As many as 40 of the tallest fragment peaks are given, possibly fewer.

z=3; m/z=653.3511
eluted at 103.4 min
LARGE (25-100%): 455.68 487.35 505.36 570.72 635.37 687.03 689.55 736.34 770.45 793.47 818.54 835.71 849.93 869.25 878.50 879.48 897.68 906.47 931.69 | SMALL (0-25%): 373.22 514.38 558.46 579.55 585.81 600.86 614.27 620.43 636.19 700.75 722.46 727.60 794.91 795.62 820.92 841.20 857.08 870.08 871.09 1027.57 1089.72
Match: AGNKGAEAAVSAIEMANLLK
Posterior probability: 99%
Other contenders: nothing close
PTMs: none
Chemical formula: C83H144N24O28S
Calculated monoisotopic mass: 1957.0303 Da
Error: +0.6 ppm
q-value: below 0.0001
Species: Staphylococcus aureus
Order not fixed by the main ion series: A1-K4, G5-A9, S11-A12
Assigned peaks: 373.22 is y3, 487.35 is y4, 505.36 is b12-H2O^2, 514.38 is b12^2, 558.46 is y5, 570.72 is b13^2, 635.37 is b14^2, 689.55 is y6, 700.75 is b15^2, 727.60 is b16-H2O^2, 736.34 is b16^2, 770.45 is b9, 793.47 is b17^2, 794.91 is y16^2, 818.54 is y7, 841.20 is b18-H2O^2, 849.93 is b18^2, 897.68 is b19-H2O^2, 906.47 is b19^2, 931.69 is y8, 1027.57 is b12, 1089.72 is y10

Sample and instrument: Sample: Staphylococcus aureus subsp. aureus str. Newman. The peptides result from digestion with trypsin. MS2 fragmentation method: CID. Fragment tolerance: 0.5 m/z.